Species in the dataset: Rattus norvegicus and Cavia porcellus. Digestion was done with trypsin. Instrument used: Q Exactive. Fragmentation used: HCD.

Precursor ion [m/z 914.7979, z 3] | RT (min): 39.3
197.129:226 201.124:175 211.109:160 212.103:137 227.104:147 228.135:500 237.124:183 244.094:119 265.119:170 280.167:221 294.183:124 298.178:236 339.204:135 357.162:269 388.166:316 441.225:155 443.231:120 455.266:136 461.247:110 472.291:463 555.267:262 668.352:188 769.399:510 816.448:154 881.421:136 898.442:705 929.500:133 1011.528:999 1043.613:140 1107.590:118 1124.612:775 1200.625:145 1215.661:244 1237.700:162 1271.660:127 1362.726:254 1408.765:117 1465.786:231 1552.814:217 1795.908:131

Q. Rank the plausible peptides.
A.
* LNC[+57.0215]PVTYVDQSGGNIIIETLNHER: 99%

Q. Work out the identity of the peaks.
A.
mz,ion
197.129,int PV
201.124,int VT
211.109,b2-NH3
228.135,b2
237.124,int TY-CO
244.094,int DQ
265.119,int TY
280.167,int PVT-H2O
298.178,int PVT
357.162,int C[+57.0215]PV
388.166,b3
441.225,y3
555.267,y4
668.352,y5
769.399,y6
881.421,y7-NH3
898.442,y7
1011.528,y8
1107.590,y9-NH3
1124.612,y9
1237.700,y10
1408.765,y12
1465.786,y13
1552.814,y14
1795.908,y16

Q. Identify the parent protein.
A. Amine oxidase (MAO-A, Q99NA8, Cavia porcellus), residues 240 to 263 (shared; other genes: 1).